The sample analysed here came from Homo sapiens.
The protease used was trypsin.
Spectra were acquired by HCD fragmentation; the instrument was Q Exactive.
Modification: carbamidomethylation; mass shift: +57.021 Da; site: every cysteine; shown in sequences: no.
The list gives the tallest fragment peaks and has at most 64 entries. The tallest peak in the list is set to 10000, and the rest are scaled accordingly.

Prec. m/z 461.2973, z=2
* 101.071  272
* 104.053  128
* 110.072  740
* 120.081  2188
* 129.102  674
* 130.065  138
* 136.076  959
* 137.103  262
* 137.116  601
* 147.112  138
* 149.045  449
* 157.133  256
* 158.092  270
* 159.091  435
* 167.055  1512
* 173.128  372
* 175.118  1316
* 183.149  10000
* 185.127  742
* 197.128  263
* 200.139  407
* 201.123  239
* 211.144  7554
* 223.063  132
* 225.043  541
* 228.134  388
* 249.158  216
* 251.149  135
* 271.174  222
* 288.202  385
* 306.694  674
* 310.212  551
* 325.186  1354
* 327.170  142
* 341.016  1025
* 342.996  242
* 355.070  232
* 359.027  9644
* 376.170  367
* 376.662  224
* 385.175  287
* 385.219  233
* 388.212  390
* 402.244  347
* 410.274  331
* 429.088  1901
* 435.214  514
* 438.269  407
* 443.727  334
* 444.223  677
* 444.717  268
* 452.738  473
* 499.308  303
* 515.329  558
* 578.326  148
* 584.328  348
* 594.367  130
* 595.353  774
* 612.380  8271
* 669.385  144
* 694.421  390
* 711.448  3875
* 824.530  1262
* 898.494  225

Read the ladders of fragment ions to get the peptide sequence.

The precursor at m/z 461.2973, charge 2+, has a neutral mass of 920.580 Da.

Beginning at water plus a proton (19.018), read the y ions from the C-terminus:
y1 175.118: +156.100 = R
y2 288.202: +113.084 = L/I
y3 402.244: +114.042 = N
y4 515.329: +113.085 = L/I
y5 612.380: +97.051 = P
y6 711.448: +99.068 = V
y7 824.530: +113.082 = L/I
From the last y ion to the whole peptide (MH+): 97.06 = P

Stepping through the b ions from the N-terminus, beginning from a proton (1.007):
b2 211.144: +210.137 = a mass that would fit L/I + P
b3 310.212: +99.068 = V

The sequence assigned to this spectrum is PIVPLNIR, and its computed mass is 920.581 Da. The mass differences alone cannot distinguish L from I.

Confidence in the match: confident
Ions assigned:
* 158.092 = y1-NH3
* 175.118 = y1
* 183.149 = a2
* 197.128 = VP internal
* 200.139 = LN-CO internal
* 211.144 = b2
* 228.134 = LN internal
* 271.174 = y2-NH3
* 288.202 = y2
* 306.694 = y5^2
* 310.212 = b3
* 325.186 = PLN internal
* 385.219 = y3-NH3
* 402.244 = y3
* 438.269 = PLNI internal
* 515.329 = y4
* 595.353 = y5-NH3
* 612.380 = y5
* 694.421 = y6-NH3
* 711.448 = y6
* 824.530 = y7